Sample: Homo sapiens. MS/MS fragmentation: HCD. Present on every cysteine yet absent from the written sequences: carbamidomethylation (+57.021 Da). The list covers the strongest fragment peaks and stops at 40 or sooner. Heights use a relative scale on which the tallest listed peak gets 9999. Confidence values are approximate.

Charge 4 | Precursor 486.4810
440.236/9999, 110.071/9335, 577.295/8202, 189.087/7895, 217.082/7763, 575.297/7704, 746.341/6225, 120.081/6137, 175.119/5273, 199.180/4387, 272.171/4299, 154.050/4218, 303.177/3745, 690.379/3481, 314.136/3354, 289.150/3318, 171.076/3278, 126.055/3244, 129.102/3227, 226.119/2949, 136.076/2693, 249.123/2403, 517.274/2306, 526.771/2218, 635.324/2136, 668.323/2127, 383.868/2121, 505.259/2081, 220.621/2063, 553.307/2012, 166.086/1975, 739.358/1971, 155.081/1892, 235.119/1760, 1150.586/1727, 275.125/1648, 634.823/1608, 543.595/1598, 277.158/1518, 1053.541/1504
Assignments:
110.071,imm(H)
120.081,imm(F)
155.081,internal-PG
175.119,y1
189.087,a2
217.082,b2
220.621,y3^2+
226.119,internal-PGA
235.119,internal-HP
275.125,internal-HH
289.150,y4^2+
303.177,y2
383.868,y10^3+
440.236,y3
526.771,y9^2+
575.297,y10^2+
577.295,y4
634.823,y11-H2O^2+
635.324,y11-H2O^2+ isotope
690.379,y5
Best hit: SEVM[Oxidation]GHHPGASFLHHQR
Confidence in the match: 0.99
Modified residues: oxidation on M4
Molecular formula: C83H123N29O24S
Mass error: -3.5 ppm
Matched intensity: 62%
Source protein: Low-density lipoprotein receptor class A domain-containing protein 4 (LDLRAD4, O15165)
Position in protein: 256-272
Taxon: Homo sapiens
Residues the ladder does not order: S1-E2, V3-H7, G9-F12